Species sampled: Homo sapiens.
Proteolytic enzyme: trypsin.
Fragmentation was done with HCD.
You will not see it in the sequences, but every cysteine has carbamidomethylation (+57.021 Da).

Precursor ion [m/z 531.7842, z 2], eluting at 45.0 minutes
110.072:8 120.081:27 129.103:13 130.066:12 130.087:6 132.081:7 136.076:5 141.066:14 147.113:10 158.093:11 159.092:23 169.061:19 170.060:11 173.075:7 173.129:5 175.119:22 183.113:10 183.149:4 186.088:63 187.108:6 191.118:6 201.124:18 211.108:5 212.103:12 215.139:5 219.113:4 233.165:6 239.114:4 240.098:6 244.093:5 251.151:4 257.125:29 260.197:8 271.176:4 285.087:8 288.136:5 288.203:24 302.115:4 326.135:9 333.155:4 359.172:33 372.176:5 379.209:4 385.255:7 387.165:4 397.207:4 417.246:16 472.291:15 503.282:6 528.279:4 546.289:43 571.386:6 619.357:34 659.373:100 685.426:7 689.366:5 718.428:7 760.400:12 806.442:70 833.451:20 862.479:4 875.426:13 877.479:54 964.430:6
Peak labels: 175.119 is y1 +R, 288.203 is y2 +L, 417.246 is y3 +E, 546.289 is y4 +E, 659.373 is y5 +L, 806.442 is y6 +F, 877.479 is y7 +A, 186.088 is b2 +AN, 257.125 is b3 +A, 271.176 is y2-NH3, 528.279 is y4-H2O, 169.061 is b2-NH3, 239.114 is b3-H2O, 240.098 is b3-NH3, 387.165 is b4-NH3, 158.093 is a2, 191.118 is int(AF-CO), 219.113 is int(AF), 333.155 is int(NAF), 372.176 is int(LEE), 120.081 is F immonium
Assignment: ANAFLEELR
Probability correct: 99%
Next best: none in contention
Mods: none | Molecular formula: C47H75N13O15 | Precursor error: +3.1 ppm | Residues whose order the peaks leave open: A1-N2